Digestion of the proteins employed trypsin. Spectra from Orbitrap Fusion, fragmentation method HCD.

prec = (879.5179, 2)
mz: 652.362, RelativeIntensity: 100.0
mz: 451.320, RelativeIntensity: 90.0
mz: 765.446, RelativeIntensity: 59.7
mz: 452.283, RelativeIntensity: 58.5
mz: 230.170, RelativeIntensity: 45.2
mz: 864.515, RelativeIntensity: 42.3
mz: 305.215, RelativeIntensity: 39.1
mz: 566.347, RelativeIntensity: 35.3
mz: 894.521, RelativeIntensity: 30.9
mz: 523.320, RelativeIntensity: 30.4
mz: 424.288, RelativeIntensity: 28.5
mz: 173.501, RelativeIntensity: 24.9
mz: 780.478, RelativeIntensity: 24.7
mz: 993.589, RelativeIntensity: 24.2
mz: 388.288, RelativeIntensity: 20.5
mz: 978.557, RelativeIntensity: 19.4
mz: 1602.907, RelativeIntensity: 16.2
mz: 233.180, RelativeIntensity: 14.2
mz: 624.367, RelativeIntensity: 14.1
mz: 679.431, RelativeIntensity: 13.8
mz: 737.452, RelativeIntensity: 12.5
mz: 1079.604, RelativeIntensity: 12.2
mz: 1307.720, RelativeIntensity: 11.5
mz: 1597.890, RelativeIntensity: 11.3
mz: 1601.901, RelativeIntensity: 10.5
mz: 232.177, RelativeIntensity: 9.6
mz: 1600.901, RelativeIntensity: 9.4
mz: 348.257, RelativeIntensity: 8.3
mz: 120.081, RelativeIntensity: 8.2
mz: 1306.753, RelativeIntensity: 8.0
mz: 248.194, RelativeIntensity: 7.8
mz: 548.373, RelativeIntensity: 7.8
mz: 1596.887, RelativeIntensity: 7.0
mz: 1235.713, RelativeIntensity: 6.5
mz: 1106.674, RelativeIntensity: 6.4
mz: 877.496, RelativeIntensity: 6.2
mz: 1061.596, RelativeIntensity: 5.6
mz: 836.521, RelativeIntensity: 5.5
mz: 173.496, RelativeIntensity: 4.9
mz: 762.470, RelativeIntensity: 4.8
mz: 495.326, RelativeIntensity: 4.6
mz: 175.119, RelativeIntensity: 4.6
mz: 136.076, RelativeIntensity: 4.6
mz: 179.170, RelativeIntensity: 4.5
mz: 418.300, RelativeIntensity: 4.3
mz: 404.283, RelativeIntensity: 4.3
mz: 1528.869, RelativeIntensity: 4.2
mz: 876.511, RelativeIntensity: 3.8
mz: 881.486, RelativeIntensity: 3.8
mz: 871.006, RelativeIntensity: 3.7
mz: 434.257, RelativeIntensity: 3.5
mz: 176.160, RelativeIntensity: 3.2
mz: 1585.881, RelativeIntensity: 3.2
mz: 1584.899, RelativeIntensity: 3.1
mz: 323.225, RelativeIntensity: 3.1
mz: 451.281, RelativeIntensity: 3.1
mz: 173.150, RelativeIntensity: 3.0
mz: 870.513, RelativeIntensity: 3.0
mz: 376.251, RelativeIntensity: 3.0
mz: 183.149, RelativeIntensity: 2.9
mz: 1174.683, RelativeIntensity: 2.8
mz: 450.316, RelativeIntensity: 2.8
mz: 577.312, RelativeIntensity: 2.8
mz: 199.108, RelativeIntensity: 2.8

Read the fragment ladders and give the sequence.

From precursor m/z 879.5179 and charge 2+, the neutral mass comes to 1757.021 Da.

y series | from C-terminus | start H2O + H+ (19.018):
y1 451.320: +432.302 = K(+304.21)
y2 566.347: +115.027 = D
y3 679.431: +113.084 = L/I
y4 780.478: +101.047 = T
y5 894.521: +114.043 = N
y6 993.589: +99.068 = V
y7 1106.674: +113.085 = L/I
y8 1235.713: +129.039 = E
y9 1306.753: +71.040 = A
Gap between the last y ion and the whole peptide (MH+): 451.28 = F with the terminal +304.21

For the b series, read from the N-terminus and start from a proton (1.007):
b1 452.283: +451.276 = F with the terminal +304.21
b2 523.320: +71.037 = A
b3 652.362: +129.042 = E
b4 765.446: +113.084 = L/I
b5 864.515: +99.069 = V
b6 978.557: +114.042 = N
b7 1079.604: +101.047 = T
b9 1307.720: +228.116 = perhaps D + L/I, or E + V (order unknown)
MH+ less water exceeds the last b ion by 432.30, corresponding to K(+304.21)

Answer: the peptide is [+304.2071]-FAEIVNTLDK[+304.2071], with calculated mass 1757.022 Da. The steps do not tell L from I, so the letters chosen there are not shown by the ladders.

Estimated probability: 99%
Fragment assignments:
ion	m/z
imm F	120.08
tag ion	305.22
a1	424.29
y1	451.32
b1	452.28
a2	495.33
b2	523.32
y2	566.35
a3	624.37
b3	652.36
y3	679.43
a4	737.45
y4-18	762.47
b4	765.45
y4	780.48
a5	836.52
b5	864.52
p-18^2	870.51
p-17^2	871.01
y5-18	876.51
y5-17	877.50
y5	894.52
b6	978.56
y6	993.59
b7-18	1061.60
b7	1079.60
y7	1106.67
b8-18	1174.68
y8	1235.71
y9	1306.75
b9	1307.72